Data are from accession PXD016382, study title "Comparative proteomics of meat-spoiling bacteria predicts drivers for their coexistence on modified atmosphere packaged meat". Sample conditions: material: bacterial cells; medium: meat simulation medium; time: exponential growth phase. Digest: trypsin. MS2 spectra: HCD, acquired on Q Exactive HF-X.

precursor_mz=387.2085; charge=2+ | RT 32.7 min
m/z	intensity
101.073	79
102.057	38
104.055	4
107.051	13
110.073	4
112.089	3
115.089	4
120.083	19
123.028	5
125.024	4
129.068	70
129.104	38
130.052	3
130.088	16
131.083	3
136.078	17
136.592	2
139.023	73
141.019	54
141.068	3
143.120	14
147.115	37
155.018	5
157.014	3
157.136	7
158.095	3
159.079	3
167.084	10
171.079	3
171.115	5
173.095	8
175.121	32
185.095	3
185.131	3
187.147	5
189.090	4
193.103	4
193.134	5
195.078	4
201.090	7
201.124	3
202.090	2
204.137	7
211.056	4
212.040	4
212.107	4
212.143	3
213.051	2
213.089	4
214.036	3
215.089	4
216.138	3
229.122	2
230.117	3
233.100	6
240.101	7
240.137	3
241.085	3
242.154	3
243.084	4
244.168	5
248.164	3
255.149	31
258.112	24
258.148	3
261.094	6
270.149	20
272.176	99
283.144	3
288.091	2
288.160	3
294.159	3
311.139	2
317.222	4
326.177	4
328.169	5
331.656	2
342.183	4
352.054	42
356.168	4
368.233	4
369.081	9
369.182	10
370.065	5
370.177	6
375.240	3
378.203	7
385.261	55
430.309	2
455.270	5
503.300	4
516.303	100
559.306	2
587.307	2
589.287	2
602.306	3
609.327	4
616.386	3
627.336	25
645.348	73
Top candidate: GAEMLPR
Certainty: 99%
PTMs: none | Chemical formula: C32H56N10O10S | Precursor mass error: +15.9 ppm | Matched intensity: 54% | Bond coverage: 5 of 6 | Observed mass: 772.402 Da | Order not shown by the fragments: G1-A2
Annotated peaks: y1 (175.12) | y2 (272.18) | y3 (385.26) | y4 (516.30) | y5 (645.35) | b2 (129.07) | b3 (258.11) | y1-17 (158.10) | y2-17 (255.15) | y3-17 (368.23) | y5-18 (627.34) | b3-18 (240.10) | a2 (101.07) | a3 (230.12) | prec-18^2 (378.20) | AE-28 internal (173.10) | AE internal (201.09) | EM-28 internal (233.10) | EM-18 internal (243.08) | EM internal (261.09) | Imm-E (102.06) | Imm-M (104.06) | Imm-R-17 (112.09)